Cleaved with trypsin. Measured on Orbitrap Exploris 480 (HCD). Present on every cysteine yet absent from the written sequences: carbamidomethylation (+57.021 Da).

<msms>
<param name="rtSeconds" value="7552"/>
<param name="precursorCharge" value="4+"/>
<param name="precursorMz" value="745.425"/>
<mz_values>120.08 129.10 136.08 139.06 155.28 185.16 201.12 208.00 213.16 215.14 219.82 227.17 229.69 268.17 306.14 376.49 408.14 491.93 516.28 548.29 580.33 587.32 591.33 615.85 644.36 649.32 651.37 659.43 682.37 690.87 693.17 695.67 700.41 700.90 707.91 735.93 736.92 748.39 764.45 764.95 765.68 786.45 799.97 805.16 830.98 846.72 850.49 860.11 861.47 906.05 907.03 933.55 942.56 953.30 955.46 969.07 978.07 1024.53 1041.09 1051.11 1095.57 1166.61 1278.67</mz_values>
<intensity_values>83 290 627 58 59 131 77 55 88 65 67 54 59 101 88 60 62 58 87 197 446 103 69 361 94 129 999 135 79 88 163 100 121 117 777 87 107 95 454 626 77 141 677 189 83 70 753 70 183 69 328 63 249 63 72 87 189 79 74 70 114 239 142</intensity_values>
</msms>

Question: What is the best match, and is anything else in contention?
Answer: LVKYDELYAALTALLAAGSQLDTVRRK [99%]

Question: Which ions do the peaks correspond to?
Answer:
- 651.37: y12++
- 707.91: y13++
- 850.49: y16++
- 799.97: y15++
- 136.08: imm(Y)
- 764.95: y14++ isotope
- 764.45: y14++
- 580.33: y10++
- 615.85: y11++
- 907.03: y17++
- 129.10: y1-H2O
- 942.56: y18++
- 1166.61: b10
- 548.29: b9++
- 978.07: y19++
- 861.47: b7
- 659.43: y5
- 185.16: a2
- 1095.57: b9
- 748.39: b6
- 213.16: b2
- 690.87: b12++
- 306.14: internal-YAA
- 969.07: y19-H2O++
- 1024.53: b8
- 201.12: internal-TV
- 215.14: internal-LT
- 933.55: y18-H2O++
- 408.14: internal-YDE
- 227.17: internal-LL

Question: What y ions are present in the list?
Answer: y5, y10, y11, y12, y13, y14, y15, y16, y17, y18 and y19.

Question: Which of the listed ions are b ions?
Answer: b2, b6, b7, b8, b9, b10 and b12.

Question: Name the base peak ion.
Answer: The peak at m/z 651.37 belongs to y12++, i.e. the last 12 residues (AAGSQLDTVRRK), charge 2+.